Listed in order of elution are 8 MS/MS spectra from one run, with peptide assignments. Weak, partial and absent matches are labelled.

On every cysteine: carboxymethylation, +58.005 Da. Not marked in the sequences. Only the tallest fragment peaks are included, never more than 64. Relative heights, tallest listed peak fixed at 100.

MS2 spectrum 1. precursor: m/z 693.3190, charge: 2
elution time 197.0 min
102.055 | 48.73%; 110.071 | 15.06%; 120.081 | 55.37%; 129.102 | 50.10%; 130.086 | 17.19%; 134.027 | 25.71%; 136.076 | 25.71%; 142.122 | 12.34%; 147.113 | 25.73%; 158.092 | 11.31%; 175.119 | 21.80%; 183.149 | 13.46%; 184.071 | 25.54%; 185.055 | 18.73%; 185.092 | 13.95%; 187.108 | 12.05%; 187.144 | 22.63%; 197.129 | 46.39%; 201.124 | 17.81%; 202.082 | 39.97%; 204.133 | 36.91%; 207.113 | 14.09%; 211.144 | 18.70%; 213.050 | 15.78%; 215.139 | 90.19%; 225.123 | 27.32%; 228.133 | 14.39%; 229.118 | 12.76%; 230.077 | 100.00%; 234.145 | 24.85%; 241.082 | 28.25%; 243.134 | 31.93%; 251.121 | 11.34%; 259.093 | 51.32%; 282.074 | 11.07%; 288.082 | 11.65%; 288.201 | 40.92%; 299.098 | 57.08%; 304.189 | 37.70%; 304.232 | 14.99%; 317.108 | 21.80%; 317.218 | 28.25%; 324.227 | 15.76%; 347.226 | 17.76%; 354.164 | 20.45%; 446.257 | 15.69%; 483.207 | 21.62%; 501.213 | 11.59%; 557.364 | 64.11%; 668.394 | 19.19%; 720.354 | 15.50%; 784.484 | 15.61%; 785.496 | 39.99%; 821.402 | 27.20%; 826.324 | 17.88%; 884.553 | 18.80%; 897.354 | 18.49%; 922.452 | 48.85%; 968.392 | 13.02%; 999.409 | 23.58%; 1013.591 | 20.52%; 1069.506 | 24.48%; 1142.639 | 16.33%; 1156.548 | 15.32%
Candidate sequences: {"NDSFTTCIELGK": "99%"}
Monoisotopic mass: 1384.6180 Da
Explained intensity: 38%
Cleavages seen: 9 of 11
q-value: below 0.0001
Species: Callithrix jacchus
What each peak is: imm E = 102.055; imm F = 120.081; y1-18 = 129.102; y1-17 = 130.086; y1 = 147.113; y2-17 = 187.108; a2 = 202.082; y2 = 204.133; b2-17 = 213.050; b2 = 230.077; b3-18 = 299.098; b3 = 317.108; y3 = 317.218; y4 = 446.257; y6 = 720.354; y7 = 821.402; y8 = 922.452; y9 = 1069.506; y10 = 1156.548

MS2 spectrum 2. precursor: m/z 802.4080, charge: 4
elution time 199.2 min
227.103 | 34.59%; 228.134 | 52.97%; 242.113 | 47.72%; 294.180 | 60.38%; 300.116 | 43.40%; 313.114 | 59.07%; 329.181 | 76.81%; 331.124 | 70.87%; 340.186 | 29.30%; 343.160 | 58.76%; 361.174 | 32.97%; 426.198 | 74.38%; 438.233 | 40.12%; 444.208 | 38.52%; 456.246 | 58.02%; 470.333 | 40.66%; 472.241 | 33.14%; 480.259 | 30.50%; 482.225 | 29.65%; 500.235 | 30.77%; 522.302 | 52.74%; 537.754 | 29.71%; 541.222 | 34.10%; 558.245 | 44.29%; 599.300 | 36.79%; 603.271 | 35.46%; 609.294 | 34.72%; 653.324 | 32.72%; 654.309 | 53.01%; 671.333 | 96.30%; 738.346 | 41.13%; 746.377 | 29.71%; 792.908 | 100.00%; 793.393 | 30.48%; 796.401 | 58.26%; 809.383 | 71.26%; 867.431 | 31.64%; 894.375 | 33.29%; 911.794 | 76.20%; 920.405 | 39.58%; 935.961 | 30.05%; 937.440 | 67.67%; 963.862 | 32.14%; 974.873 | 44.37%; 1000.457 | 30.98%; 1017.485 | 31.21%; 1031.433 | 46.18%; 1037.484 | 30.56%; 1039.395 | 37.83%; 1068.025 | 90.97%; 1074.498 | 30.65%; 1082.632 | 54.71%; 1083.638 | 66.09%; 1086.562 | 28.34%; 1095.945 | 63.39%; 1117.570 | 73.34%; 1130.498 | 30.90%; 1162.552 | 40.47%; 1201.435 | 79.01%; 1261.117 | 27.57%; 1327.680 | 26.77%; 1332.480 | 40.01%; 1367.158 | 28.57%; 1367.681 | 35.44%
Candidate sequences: {"TTGTLPDSSLVTYELHSRPEQDKFSQAAK": "90%"}
Monoisotopic mass: 3205.5891 Da
Explained intensity: 19%
Cleavages seen: 7 of 28
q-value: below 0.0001
Species: Callithrix jacchus
What each peak is: b3-18 = 242.113; b4-18 = 343.160; b4 = 361.174; b5-18 = 456.246; y13(2+) = 746.377; y24(3+) = 911.794; y16(2+) = 935.961; y18(2+) = 1068.025; y19(2+) = 1117.570; y22(2+) = 1261.117; y24(2+) = 1367.158

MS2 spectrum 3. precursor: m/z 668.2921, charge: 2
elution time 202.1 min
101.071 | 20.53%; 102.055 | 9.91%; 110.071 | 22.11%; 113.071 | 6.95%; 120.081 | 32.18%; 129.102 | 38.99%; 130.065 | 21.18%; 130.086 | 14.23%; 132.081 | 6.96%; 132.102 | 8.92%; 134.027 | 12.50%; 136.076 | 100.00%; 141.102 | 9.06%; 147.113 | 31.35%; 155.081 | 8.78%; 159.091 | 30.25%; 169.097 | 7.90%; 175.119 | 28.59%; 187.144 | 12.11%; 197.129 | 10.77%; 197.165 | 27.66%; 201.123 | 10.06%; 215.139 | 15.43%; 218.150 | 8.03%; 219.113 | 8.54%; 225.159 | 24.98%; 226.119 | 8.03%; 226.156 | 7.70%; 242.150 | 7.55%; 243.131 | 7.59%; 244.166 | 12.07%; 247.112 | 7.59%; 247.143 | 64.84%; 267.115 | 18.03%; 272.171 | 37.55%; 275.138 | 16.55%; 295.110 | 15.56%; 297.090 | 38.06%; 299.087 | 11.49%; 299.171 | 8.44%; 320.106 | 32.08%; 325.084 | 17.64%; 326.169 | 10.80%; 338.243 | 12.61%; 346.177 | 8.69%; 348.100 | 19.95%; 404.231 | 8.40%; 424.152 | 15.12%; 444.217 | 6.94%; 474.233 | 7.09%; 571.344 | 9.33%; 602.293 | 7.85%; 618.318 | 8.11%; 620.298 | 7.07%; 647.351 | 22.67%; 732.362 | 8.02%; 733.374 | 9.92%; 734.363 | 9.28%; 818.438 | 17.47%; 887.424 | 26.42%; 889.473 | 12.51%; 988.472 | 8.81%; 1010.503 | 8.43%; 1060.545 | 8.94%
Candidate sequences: {"CWTPEDVNWK": "90%"}
Monoisotopic mass: 1334.5601 Da
Explained intensity: 21%
Cleavages seen: 3 of 9
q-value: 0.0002
Species: Callithrix jacchus
What each peak is: imm E = 102.055; y1-18 = 129.102; y1-17 = 130.086; a1 = 134.027; y1 = 147.113; imm W = 159.091; a2 = 320.106; b2 = 348.100; y7(2+) = 444.217; y7 = 887.424; y8 = 988.472

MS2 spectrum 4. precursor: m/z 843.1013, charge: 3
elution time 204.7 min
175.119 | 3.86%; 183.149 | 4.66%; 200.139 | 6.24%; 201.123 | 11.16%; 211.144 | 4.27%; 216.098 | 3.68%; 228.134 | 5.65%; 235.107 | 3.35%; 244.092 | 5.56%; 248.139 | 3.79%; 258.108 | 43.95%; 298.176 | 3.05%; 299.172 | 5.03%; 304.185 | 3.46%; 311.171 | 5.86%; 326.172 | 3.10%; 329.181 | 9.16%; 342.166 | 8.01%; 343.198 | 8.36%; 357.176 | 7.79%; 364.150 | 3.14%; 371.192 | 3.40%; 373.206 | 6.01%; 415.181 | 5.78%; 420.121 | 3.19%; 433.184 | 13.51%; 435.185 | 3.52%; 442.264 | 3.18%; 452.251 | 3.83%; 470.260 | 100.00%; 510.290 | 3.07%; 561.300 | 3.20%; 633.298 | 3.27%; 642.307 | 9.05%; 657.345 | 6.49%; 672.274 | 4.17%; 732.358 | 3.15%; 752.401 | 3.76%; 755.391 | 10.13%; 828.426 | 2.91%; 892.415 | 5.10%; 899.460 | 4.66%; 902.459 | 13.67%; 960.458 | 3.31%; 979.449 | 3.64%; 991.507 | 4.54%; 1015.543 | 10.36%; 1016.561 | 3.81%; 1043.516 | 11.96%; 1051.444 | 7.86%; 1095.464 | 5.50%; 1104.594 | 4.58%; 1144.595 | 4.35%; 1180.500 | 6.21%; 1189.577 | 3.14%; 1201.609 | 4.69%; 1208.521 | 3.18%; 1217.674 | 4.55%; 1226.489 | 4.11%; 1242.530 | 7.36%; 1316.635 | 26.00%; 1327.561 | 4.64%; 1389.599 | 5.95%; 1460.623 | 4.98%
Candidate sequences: {"LSQLPPSSSHMGGPPAGVGLPWAQR": "60%"}
What each peak is: y1 = 175.119; b2 = 201.123; b3-18 = 311.171; b3 = 329.181; b4 = 442.264; y5 = 657.345; y21(2+) = 1043.516

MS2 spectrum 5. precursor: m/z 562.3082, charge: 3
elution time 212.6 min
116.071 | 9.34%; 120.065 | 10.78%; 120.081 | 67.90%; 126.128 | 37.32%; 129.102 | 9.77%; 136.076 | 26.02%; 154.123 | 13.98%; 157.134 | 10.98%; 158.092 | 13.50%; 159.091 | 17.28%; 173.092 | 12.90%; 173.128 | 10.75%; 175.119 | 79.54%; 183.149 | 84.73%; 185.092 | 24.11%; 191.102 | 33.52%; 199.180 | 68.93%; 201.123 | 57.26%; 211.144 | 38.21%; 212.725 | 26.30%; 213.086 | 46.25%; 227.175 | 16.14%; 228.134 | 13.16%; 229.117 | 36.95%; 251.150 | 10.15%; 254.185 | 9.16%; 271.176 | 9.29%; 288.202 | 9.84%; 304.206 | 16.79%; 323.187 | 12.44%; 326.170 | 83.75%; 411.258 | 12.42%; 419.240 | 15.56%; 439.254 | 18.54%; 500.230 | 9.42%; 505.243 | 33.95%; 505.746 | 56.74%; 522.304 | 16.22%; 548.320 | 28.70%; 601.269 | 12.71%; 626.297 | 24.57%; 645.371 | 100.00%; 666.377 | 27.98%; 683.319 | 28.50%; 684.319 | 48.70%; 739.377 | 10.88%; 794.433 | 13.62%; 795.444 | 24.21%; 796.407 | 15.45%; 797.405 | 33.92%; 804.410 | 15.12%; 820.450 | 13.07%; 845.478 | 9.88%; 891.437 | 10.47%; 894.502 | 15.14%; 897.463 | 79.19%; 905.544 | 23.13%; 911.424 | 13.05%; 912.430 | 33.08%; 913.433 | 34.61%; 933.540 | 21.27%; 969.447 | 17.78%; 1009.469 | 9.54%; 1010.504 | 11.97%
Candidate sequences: {"LHTCLLTSLPPLYR": "98%"}
Monoisotopic mass: 1683.9018 Da
Explained intensity: 18%
Cleavages seen: 7 of 13
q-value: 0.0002
What each peak is: imm Y = 136.076; y1-17 = 158.092; y1 = 175.119; b2 = 251.150; y5(2+) = 323.187; y4 = 548.320; b5 = 626.297; y5 = 645.371; b6 = 739.377; y7 = 845.478

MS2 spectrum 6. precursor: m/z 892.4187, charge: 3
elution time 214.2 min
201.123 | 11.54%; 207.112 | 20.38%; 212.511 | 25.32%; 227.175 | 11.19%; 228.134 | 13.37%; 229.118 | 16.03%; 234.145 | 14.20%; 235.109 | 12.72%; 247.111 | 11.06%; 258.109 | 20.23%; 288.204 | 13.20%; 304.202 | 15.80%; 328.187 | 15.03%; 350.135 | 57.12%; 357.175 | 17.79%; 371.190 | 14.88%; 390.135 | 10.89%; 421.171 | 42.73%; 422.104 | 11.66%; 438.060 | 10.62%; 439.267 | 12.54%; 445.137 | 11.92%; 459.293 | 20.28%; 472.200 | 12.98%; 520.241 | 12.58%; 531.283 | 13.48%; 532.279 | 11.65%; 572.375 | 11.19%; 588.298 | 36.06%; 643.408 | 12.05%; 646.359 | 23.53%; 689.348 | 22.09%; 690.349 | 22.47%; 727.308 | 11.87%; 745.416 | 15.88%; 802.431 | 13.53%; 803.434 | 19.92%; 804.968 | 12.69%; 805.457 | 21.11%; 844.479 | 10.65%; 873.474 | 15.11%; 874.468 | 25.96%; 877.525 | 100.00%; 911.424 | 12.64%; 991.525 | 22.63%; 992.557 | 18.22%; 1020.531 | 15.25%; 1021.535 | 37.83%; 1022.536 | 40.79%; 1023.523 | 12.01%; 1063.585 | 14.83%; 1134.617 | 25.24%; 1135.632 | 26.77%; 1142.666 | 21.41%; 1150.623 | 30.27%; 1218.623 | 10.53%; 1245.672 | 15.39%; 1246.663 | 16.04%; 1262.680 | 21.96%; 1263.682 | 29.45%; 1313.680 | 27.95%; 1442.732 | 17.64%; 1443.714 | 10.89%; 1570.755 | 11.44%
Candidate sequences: {"AALDCCVVDVQEYSADPHAIAGALK": "90%"}
Monoisotopic mass: 2674.2255 Da
Explained intensity: 27%
Cleavages seen: 10 of 24
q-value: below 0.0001
What each peak is: int(VQE) = 357.175; b4 = 371.190; int(LDC) = 390.135; int(CCV) = 422.104; int(DCC) = 438.060; y9(2+) = 439.267; y5 = 459.293; int(DVQE) = 472.200; y6 = 572.375; y7 = 643.408; y9 = 877.525; y10 = 992.557; y11 = 1063.585; y12 = 1150.623; y13 = 1313.680; y14 = 1442.732
Likely co-fragmented peptide: AYDAVQLFALTGPAESK, 2+, precursor 890.96. Ions: y2 = 234.145; b2 = 235.109; b3 = 350.135; b4 = 421.171; b5 = 520.241; y6 = 588.298; y7 = 689.348; y8 = 802.431; y10 = 1020.531

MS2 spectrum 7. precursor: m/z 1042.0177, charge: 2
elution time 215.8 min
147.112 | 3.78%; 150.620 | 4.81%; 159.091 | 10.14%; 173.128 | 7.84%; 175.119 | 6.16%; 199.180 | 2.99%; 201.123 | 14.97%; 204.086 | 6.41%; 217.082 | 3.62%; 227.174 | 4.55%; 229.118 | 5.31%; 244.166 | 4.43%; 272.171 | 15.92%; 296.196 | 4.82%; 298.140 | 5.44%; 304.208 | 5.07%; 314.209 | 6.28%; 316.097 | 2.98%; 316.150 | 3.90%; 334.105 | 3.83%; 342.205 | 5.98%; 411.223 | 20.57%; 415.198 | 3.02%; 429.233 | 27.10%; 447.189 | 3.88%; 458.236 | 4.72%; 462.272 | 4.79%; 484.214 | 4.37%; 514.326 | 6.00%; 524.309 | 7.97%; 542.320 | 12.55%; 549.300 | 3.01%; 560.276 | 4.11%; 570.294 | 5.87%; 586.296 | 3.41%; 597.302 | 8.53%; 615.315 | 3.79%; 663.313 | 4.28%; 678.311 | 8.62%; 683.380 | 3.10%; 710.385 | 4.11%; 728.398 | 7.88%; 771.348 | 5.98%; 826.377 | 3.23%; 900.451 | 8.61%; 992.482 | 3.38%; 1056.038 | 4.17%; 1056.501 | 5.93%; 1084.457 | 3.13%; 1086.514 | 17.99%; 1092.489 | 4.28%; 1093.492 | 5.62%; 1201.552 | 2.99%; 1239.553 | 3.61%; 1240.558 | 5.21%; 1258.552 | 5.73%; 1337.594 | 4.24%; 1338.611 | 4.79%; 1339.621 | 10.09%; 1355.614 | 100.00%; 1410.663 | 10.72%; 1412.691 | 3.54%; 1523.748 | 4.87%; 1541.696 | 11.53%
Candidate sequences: {"MDSLLIAGQINTYCQNIK": "90%"}
Monoisotopic mass: 2082.0126 Da
Explained intensity: 10%
Cleavages seen: 8 of 17
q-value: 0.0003
What each peak is: y1 = 147.112; b3-18 = 316.097; b3 = 334.105; b4 = 447.189; b5 = 560.276; y5 = 663.313; y6 = 826.377; y11 = 1339.621; y12 = 1410.663; y13 = 1523.748

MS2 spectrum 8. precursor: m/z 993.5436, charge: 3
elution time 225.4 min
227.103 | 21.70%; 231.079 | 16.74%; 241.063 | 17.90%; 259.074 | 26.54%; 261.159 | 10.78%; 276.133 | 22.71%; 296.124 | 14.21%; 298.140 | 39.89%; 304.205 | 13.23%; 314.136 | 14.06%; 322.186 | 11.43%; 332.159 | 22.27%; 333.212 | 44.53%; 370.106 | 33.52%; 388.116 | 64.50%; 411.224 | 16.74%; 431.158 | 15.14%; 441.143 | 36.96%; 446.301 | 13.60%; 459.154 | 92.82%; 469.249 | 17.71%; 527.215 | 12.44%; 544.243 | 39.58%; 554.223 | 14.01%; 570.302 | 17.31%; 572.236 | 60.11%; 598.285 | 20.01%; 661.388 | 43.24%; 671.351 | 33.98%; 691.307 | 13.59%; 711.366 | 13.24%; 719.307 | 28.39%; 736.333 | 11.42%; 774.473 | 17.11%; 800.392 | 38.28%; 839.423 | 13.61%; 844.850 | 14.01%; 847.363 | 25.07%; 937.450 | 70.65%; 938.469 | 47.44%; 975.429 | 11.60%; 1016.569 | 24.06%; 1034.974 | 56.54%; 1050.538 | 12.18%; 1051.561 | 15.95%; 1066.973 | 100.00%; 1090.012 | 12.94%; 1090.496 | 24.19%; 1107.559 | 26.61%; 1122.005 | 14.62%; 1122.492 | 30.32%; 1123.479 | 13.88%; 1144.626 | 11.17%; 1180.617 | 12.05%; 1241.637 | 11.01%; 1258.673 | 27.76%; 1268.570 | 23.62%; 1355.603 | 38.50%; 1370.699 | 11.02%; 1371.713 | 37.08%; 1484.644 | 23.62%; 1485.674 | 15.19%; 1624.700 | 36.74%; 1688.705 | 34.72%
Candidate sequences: {"SIPDTVGQLQVIELNLNQNQISQISVK": "90%"}
Monoisotopic mass: 2977.6084 Da
Explained intensity: 11%
Cleavages seen: 7 of 26
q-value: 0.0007
Species: Callithrix jacchus
What each peak is: y3 = 333.212; y4 = 446.301; y6 = 661.388; y7 = 774.473; y9 = 1016.569; y10 = 1144.626; y11-17 = 1241.637; y11 = 1258.673

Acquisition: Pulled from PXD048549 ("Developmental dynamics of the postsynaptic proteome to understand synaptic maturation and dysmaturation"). The study's record names Callithrix jacchus and Mus musculus. enzyme=trypsin. The peptide ions were fragmented by HCD; the mass spectrometer was Q Exactive HF-X.